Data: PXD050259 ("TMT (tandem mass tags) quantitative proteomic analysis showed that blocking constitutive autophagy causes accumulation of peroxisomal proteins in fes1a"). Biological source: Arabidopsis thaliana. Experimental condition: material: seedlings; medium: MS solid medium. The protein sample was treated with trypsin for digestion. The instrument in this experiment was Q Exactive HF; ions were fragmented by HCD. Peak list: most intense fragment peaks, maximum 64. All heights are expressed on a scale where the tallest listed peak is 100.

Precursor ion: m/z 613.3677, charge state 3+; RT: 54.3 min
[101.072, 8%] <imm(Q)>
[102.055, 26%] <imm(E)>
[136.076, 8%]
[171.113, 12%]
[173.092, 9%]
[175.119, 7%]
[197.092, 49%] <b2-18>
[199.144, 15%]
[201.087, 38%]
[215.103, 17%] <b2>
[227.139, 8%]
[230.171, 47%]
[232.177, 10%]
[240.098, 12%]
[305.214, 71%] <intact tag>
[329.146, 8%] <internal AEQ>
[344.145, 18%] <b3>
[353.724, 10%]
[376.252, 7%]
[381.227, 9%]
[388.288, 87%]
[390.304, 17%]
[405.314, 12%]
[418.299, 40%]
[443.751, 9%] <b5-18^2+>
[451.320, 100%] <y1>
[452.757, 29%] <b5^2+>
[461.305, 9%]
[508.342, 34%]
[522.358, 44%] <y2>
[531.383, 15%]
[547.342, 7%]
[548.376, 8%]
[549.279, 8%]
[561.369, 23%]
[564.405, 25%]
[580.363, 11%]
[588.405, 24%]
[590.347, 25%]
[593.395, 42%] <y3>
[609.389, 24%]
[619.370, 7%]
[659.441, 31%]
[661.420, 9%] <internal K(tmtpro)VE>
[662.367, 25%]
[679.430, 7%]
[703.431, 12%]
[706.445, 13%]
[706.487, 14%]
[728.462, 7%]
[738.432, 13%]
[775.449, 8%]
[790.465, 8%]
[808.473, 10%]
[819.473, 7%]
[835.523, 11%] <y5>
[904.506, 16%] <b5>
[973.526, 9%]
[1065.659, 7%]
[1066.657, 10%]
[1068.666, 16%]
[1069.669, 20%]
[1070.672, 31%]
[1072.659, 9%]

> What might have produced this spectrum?
(ac)-TAEQK(tmtpro)VELAAK(tmtpro)
Assignment confidence: firm, 99%
Alternatives: none close

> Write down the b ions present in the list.
b2, b3 and b5.